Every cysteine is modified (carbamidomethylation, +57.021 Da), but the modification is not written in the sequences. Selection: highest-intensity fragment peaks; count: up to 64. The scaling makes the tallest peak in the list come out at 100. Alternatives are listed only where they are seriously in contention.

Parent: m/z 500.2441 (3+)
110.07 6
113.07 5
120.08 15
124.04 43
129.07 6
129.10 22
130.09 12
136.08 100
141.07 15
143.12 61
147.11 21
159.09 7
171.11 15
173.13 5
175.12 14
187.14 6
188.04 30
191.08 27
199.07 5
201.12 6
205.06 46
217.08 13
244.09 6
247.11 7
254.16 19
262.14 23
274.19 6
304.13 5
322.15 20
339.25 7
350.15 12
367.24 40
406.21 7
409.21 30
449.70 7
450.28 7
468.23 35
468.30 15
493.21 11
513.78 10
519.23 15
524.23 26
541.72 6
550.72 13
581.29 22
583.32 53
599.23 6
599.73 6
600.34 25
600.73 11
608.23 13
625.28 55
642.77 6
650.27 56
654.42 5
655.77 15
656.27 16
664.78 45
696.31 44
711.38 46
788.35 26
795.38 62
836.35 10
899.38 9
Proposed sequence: RPITDQYTDFDK
ID confidence: very strong, 99%
Next best: -
PTMs: none; Elemental formula: C66H99N17O23; Calculated monoisotopic mass: 1497.7100 Da; Stretches of unproven order: R1-P2
Peak annotations: 120.08 immonium F, 129.10 y1-18, 130.09 y1-17, 136.08 immonium Y, 147.11 y1, 175.12 b3-18^2+, 254.16 b2, 262.14 y2, 339.25 a3, 367.24 b3, 409.21 y3, 449.70 y7-18^2+, 450.28 b4-18, 468.30 b4, 524.23 y4, 583.32 b5, 625.28 y5, 711.38 b6, 788.35 y6, 899.38 y7-17

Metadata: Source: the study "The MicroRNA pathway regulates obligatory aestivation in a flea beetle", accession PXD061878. Sample origin: Psylliodes chrysocephalus. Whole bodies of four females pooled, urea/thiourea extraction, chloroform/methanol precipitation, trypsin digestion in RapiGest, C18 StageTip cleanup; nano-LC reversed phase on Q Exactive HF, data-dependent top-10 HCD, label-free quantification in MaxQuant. Experimental condition: material: whole body, adult females (pool of 4). Proteolytic enzyme: trypsin. Fragmented using HCD.